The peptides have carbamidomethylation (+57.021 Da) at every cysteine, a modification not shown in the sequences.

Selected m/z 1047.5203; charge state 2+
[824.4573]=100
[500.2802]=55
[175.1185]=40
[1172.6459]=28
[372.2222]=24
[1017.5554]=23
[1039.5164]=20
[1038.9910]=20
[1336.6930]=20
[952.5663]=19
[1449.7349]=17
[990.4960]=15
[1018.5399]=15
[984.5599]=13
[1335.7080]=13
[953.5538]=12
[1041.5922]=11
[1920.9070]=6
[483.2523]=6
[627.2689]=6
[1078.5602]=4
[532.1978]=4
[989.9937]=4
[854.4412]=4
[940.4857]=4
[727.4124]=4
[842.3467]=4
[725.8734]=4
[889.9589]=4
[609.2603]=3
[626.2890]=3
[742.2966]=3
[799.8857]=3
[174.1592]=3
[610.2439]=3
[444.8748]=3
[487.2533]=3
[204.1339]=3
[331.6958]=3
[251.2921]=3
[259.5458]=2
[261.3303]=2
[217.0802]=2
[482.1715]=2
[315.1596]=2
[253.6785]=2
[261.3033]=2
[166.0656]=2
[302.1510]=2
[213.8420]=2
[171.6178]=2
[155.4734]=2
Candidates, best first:
1. DTGNGSLNYGYKPGGIPIDR, near certain
Monoisotopic mass: 2093.0178 Da
Intensity explained: 58%
Order not fixed by the main ion series: G3-S6, G10-Y11, G14-I16, P17-D19
Fragment assignments:
[824.4573]=100 = y8
[500.2802]=55 = y4
[175.1185]=40 = y1
[1172.6459]=28 = y11
[372.2222]=24 = ?
[1017.5554]=23 = ?
[1039.5164]=20 = ?
[1038.9910]=20 = precursor-NH3++
[1336.6930]=20 = ?
[952.5663]=19 = y9
[1449.7349]=17 = y13
[990.4960]=15 = ?
[1018.5399]=15 = ?
[984.5599]=13 = ?
[1335.7080]=13 = y12
[953.5538]=12 = ?
[1041.5922]=11 = ?
[1920.9070]=6 = ?
[483.2523]=6 = y4-NH3
[627.2689]=6 = b7-H2O
[1078.5602]=4 = ?
[532.1978]=4 = b6
[989.9937]=4 = y19++
[854.4412]=4 = ?
[940.4857]=4 = ?
[727.4124]=4 = y7
[842.3467]=4 = ?
[725.8734]=4 = ?
[889.9589]=4 = ?
[609.2603]=3 = ?
[626.2890]=3 = ?
[742.2966]=3 = b8-NH3
[799.8857]=3 = ?
[174.1592]=3 = ?
[610.2439]=3 = ?
[444.8748]=3 = ?
[487.2533]=3 = ?
[204.1339]=3 = ?
[331.6958]=3 = ?
[251.2921]=3 = ?
[259.5458]=2 = ?
[261.3303]=2 = ?
[217.0802]=2 = b2
[482.1715]=2 = ?
[315.1596]=2 = ?
[253.6785]=2 = ?
[261.3033]=2 = ?
[166.0656]=2 = ?
[302.1510]=2 = ?
[213.8420]=2 = ?
[171.6178]=2 = ?
[155.4734]=2 = ?

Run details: Protease used: trypsin. For these measurements the instrument was Q Exactive and fragmentation was done by HCD.